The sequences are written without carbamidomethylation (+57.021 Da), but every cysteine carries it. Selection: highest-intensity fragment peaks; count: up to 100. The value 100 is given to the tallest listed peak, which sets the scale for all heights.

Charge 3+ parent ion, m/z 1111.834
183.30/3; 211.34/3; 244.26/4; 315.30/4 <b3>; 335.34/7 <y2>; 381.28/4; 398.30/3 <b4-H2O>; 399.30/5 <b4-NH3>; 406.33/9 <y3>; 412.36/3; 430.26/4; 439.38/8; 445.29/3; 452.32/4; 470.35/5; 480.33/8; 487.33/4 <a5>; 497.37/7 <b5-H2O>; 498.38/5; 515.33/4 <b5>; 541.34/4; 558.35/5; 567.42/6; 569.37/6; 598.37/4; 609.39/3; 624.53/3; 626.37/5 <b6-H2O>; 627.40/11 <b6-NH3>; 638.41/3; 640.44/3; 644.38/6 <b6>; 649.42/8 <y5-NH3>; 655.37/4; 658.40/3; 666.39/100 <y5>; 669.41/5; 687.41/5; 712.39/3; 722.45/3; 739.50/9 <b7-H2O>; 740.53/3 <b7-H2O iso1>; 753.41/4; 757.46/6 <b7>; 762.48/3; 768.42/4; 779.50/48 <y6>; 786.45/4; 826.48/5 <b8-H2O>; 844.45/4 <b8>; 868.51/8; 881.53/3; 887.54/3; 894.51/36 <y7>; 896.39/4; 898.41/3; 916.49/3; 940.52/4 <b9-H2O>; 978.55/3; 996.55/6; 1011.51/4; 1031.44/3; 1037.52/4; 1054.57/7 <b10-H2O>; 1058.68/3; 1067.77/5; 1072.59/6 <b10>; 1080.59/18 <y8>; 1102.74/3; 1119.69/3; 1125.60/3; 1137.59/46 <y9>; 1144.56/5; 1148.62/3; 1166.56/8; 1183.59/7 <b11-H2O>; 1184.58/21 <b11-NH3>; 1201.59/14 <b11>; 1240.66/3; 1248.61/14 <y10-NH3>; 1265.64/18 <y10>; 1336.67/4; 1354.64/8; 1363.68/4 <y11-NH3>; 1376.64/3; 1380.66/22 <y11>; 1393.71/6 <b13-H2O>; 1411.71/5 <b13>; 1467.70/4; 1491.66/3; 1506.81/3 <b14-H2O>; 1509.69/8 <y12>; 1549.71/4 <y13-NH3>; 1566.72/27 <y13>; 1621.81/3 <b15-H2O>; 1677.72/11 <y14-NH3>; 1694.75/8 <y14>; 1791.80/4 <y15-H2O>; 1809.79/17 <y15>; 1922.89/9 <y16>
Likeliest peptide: QGETVELSNNEPILDQGEDQGWDLPYACR, probability 99%
Mods: only the fixed ones | Formula: C141H213N39O53S | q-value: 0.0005 | Precursor neutral mass: 3332.480 Da

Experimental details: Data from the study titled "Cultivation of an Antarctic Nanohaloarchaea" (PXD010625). The sample: run type: fraction series; organism: Candidatus Nanohaloarchaeum antarcticus with Halorubrum lacusprofundi (enrichment co-culture); material: cells (whole cell protein extract); extract: SDS-PAGE gel slice, in-gel trypsin digest; fraction: gel slice below 52 kDa. The proteins were cleaved with trypsin. The experiment used Orbitrap Fusion Lumos as its mass spectrometer. Expect fragment mass errors of up to 0.5 m/z.